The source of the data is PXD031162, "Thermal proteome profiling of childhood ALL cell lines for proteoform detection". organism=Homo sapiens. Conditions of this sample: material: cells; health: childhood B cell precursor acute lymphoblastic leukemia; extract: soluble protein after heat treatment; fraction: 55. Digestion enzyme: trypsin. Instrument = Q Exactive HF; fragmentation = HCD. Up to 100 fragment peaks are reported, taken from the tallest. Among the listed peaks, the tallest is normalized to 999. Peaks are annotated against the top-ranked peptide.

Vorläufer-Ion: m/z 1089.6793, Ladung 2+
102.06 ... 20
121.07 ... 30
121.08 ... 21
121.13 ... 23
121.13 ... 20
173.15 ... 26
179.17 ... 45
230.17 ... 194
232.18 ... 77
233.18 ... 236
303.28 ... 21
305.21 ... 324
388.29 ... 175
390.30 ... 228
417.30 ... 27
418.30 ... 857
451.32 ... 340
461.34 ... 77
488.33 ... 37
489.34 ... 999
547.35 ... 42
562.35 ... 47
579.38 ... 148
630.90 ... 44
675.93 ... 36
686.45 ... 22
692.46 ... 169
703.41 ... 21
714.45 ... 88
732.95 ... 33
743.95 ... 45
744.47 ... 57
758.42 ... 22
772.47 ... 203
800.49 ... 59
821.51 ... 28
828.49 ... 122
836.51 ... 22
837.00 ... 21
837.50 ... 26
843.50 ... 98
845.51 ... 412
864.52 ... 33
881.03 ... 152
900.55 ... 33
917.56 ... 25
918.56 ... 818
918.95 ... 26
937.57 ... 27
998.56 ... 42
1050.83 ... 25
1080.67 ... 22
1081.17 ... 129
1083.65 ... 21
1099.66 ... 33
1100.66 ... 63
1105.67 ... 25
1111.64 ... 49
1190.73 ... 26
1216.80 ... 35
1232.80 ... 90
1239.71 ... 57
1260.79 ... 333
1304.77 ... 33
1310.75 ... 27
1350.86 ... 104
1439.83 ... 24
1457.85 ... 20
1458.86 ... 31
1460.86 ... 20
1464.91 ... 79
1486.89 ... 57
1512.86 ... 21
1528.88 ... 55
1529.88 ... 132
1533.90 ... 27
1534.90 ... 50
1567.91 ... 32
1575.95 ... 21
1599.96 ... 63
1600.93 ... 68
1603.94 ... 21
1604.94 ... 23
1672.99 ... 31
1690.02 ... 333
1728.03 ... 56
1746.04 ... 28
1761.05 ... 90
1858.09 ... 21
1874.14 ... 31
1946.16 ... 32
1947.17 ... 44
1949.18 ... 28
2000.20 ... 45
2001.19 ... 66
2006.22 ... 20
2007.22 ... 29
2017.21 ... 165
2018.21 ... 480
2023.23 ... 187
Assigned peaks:
305.21 → tag ion
390.30 → a1+
418.30 → b1+
451.32 → y1+
461.34 → a2+
489.34 → b2+
547.35 → internal NK(+304.21)
562.35 → y2-NH3+
579.38 → y2+
630.90 → b6++
675.93 → y6++
686.45 → a4+
692.46 → y3+
714.45 → b4+
732.95 → y7++
743.95 → b8++
772.47 → internal PQNK(+304.21)
800.49 → b9++
821.51 → y4+
828.49 → b5+
836.51 → y9-H2O++
837.00 → y9-NH3++
837.50 → y9-NH3++ isotope
845.51 → y9++
864.52 → b10++
881.03 → y10++
900.55 → y5-H2O+
918.56 → y5+
998.56 → internal PQNK(+304.21)PE
1080.67 → prec-H2O++
1081.17 → prec-NH3++
1232.80 → a6+
1260.79 → b6+
1350.86 → y6+
1464.91 → y7+
1486.89 → b8+
1575.95 → y8-NH3+
1672.99 → y9-NH3+
1690.02 → y9+
1728.03 → b10+
1761.05 → y10+
Call: (+304.21)-LAPQNK(+304.21)PELQK(+304.21)
Assignment confidence: confident, 99%
Mods: a TMTpro tag on the N-terminus, a TMTpro tag on K6 and a TMTpro tag on K11
Formula: C80[13C]21H171N19[15N]6O26
Precursor mass error: +4.0 ppm
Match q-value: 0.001
Protein: Protein FAM107B (FAM107B, Q9H098)
Location: 45-55
Protein's organism: Homo sapiens
Observed mass: 2177.344 Da
Termini: one end was not made by the enzyme